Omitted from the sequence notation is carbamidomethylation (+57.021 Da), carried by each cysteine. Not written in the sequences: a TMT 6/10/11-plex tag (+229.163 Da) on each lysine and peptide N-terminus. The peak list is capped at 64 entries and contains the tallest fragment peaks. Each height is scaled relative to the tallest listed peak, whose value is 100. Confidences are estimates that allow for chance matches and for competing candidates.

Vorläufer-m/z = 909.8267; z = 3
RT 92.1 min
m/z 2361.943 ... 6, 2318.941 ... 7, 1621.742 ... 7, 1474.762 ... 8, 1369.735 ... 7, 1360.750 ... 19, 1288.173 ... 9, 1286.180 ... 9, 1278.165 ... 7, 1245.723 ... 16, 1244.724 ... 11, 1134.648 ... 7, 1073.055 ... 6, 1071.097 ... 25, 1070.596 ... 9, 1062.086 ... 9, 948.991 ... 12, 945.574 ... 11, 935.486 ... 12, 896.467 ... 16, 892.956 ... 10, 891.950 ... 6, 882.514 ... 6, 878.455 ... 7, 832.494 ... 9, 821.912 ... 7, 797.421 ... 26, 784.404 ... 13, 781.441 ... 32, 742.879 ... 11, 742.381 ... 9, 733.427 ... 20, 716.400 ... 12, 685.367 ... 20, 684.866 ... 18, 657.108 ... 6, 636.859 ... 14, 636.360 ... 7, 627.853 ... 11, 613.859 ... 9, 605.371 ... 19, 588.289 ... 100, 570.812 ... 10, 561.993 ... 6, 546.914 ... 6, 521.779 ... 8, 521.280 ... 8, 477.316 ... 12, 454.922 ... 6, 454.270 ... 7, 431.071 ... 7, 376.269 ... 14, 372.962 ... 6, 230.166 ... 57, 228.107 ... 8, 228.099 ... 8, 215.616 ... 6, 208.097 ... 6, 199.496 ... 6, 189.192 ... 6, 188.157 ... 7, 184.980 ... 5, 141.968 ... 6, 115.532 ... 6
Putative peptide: WGDPVTRVLDDGELLVQQTK, probability 99%
Modifications: only the fixed ones
Molecular formula: C116[13C]8H201N29[15N]2O37
Explained intensity: 53%
Cleavages seen: 13 of 19
Precursor neutral mass: 2726.458 Da
Order not shown by the fragments: W1-D3, P4-V5, T6-R7, G12-L14
Annotation:
230.166	tag ion
376.269	y1
454.270	internal-PVTR
477.316	y2
521.280	b7++
521.779	b7++ 13C
570.812	b8++
588.289	b3
605.371	y3
613.859	y9-H2O++
684.866	b10++
685.367	b10++ 13C
716.400	y4-NH3
733.427	y4
742.381	b11++
742.879	b11++ 13C
784.404	b5
832.494	y5
891.950	b14++
945.574	y6
1062.086	y17-NH3++
1070.596	y17++
1244.724	y9
1245.723	y9 13C
1474.762	y11

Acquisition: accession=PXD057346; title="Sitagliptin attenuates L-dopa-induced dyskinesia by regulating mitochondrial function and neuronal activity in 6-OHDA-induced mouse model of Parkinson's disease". Species: Mus musculus. Protease used: trypsin. Instrument and fragmentation method: Orbitrap Exploris 240, HCD.